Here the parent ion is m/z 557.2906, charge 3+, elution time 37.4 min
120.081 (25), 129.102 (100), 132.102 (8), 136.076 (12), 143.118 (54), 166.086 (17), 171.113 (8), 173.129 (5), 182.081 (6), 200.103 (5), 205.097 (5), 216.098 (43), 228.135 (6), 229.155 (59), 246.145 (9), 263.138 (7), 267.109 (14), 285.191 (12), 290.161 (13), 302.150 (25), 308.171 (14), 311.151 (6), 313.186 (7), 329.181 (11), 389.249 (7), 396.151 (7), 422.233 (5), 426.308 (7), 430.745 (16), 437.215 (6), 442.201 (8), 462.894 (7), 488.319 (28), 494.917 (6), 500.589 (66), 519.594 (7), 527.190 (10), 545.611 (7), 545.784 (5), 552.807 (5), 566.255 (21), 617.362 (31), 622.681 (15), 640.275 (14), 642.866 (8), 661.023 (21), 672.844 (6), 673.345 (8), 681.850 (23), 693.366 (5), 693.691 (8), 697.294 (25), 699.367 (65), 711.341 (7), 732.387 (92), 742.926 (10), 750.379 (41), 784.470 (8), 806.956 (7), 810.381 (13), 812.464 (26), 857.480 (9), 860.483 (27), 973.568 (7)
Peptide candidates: {"GIHEEMLKDEVRTL": "almost certain"}
PTMs: none
Theoretical neutral mass: 1668.8505 Da
Error: -0.3 ppm
Share of listed intensity explained: 46%
Neutral mass: 1668.850 Da
Order not shown by the fragments: G1-I2, R12-T13
Assigned peaks: 132.102 y1; 389.249 y3; 488.319 y4; 617.362 y5; 732.387 y6; 860.483 y7; 430.745 y7^2+; 973.568 y8; 552.807 y9^2+; 681.850 y11^2+; 750.379 y12^2+; 500.589 y12^3+; 171.113 b2; 308.171 b3; 437.215 b4; 566.255 b5; 697.294 b6; 810.381 b7; 422.233 y7-17^2+; 672.844 y11-18^2+; 290.161 b3-18; 143.118 a2; 396.151 HEE internal; 527.190 HEEM internal; 673.345 y11-18^2+ isotope

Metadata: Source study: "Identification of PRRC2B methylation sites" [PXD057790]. This one is from Homo sapiens. Experimental condition: strain: HEK 293T; extract: chymotrypsin digest. The peptides result from digestion with chymotrypsin. MS2 spectra: HCD, acquired on Q Exactive.